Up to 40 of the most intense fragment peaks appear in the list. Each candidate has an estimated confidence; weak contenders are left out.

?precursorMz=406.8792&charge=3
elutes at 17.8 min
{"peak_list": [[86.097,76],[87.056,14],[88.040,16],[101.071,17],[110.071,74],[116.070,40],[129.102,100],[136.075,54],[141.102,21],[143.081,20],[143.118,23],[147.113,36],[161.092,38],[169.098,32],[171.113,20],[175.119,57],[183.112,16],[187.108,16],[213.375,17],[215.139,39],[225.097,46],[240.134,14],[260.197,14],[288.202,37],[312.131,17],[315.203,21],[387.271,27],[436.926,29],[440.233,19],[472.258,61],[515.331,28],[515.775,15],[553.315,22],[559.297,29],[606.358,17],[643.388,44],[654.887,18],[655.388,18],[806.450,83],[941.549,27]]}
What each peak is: 175.119 [y(1)+]; 288.202 [y(2)+]; 387.271 [y(3)+]; 515.331 [y(4)+]; 643.388 [y(5)+]; 806.450 [y(6)+]; 472.258 [y(7)++]; 515.775 [y(8)++]; 161.092 [a(2)+]; 225.097 [internal SH]; 312.131 [internal SSH]; 86.097 [imm(L/I)]; 101.071 [imm(Q)]; 110.071 [imm(H)]; 136.075 [imm(Y)]
Candidates, best first:
1) TSSHYQQVLR (0.99)
Modifications: none | Molecular formula: C52H83N17O17 | Monoisotopic mass: 1217.6153 Da | Precursor error: +0.4 ppm | Matched intensity: 51% | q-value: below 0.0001 | Measured neutral mass: 1217.616 Da

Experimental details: Sample source (organism): Maribacter sp. MAR_2009_72. Sample conditions: strain: MAR_2009_72 (DSM 29384); material: cells; medium: HaHa_100V with 0.3 g/L casamino acids; treatment: galactose; dose: 2 g/L; time: harvest at OD600 0.25. Protein digestion was performed with trypsin. MS2 spectra: HCD, acquired on Q Exactive HF.